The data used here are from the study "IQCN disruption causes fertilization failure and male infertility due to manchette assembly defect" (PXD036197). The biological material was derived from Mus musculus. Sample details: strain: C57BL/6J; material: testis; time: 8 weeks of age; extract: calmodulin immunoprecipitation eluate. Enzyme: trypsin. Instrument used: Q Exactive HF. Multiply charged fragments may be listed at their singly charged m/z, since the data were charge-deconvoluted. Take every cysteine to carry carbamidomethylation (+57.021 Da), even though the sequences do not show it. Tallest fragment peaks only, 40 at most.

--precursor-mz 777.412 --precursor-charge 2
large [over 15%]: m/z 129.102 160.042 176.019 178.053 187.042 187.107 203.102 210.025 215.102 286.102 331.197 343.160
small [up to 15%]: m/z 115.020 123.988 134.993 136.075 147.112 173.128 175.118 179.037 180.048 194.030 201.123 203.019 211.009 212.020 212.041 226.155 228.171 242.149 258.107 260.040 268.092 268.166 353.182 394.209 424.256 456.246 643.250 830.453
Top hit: DVQLQESGPGLVKPS (more likely than not, 70%)
Explained peaks:
203.102	y2 +PS
331.197	y3 +K
215.102	b2 +DV
343.160	b3 +Q
456.246	b4 +L
187.107	a2
268.166	internal-PGL